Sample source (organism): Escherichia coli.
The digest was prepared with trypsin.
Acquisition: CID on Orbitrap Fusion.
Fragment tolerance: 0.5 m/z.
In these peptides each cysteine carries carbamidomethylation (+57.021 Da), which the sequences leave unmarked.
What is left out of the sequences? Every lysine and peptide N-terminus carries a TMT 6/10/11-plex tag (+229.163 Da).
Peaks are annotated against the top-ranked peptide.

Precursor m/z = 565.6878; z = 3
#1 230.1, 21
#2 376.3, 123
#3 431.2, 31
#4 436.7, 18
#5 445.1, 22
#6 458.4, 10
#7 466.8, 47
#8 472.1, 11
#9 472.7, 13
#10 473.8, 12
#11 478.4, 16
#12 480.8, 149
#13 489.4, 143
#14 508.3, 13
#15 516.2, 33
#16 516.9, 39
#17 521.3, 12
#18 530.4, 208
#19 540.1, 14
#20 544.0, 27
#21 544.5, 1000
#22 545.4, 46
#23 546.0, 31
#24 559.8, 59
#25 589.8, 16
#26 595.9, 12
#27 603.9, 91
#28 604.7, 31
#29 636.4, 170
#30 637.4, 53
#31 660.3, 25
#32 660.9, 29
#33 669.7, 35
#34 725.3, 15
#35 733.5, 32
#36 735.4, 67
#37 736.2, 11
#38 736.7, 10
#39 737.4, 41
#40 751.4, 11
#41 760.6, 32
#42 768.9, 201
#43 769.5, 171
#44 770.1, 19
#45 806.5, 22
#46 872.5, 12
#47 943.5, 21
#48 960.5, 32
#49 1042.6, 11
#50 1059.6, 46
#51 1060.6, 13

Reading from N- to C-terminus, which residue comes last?
Lysine (K).

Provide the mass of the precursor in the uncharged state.
The neutral mass is 1694.042 Da, from (m/z − 1.00728) × 3.

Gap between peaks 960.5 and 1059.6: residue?
The observed gap, 99.1, agrees with the residue mass of valine (V), 99.1.

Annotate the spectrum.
[(530.4, "b7^2"), (636.4, "y3"), (480.8, "b6^2"), (489.4, "y2"), (376.3, "y1"), (603.9, "b8^2"), (735.4, "y4"), (559.8, "prec-H2O^3"), (637.4, "y3 M+1"), (1059.6, "b7"), (960.5, "b6"), (660.3, "b9^2"), (806.5, "y5"), (943.5, "b6-NH3"), (1060.6, "b7 M+1")]

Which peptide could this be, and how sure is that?
LRENFAVFLK
Conf.: 0.99

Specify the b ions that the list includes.
b6, b7, b8 and b9.

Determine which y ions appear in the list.
y1, y2, y3, y4 and y5.